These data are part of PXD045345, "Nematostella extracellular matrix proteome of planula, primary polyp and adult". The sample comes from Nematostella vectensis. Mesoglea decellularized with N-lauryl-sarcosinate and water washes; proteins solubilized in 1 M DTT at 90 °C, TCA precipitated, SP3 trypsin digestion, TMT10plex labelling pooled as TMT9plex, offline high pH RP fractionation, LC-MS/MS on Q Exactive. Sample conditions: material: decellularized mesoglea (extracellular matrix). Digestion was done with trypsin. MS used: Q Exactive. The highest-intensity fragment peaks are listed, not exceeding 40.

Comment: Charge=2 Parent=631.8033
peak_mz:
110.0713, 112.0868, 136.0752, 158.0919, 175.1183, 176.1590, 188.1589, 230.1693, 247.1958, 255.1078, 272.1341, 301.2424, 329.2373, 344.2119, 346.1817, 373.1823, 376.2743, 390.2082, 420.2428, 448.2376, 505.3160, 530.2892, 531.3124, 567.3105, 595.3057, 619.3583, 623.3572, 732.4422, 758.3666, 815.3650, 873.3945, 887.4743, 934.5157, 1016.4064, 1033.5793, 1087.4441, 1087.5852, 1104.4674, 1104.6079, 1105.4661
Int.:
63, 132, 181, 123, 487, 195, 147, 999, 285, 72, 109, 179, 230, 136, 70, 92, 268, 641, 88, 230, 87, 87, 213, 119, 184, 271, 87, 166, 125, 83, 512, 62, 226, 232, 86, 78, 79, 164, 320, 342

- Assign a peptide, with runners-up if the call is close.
  * (tmt)-W(diox)FYDTNR 90%

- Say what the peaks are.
  230.1693 = whole tag; 390.2082 = y3; 873.3945 = b4; 175.1183 = y1; 448.2376 = b1; 595.3057 = b2; 136.0752 = Imm-Y; 112.0868 = Imm-R-NH3; 758.3666 = b3; 158.0919 = y1-NH3; 567.3105 = a2; 272.1341 = y2-NH3; 373.1823 = y3-NH3; 420.2428 = a1; 815.3650 = y6